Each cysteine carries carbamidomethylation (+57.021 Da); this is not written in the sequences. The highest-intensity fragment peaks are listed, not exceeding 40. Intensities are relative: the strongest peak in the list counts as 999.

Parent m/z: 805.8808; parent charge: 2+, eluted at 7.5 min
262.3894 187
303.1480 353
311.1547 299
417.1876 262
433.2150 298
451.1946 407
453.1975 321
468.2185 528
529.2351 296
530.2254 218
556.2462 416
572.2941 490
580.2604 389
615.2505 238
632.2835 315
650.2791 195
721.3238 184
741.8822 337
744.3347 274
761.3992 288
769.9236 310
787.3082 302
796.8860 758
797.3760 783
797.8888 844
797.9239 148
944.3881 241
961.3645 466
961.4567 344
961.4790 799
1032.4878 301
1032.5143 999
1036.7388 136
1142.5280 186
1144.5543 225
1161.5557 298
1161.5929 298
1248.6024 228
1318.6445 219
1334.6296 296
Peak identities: y9 1032.51; y8 961.48; parent-NH3 2+ 797.38; y12 1334.63; y6 761.40; b6 650.28; b7 721.32
Top candidate: EFSSQAAEEEEKVK
Probability: 0.75
Alternative assignments: anything else 0.25

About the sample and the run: organism=Mus musculus. The digest was prepared with trypsin.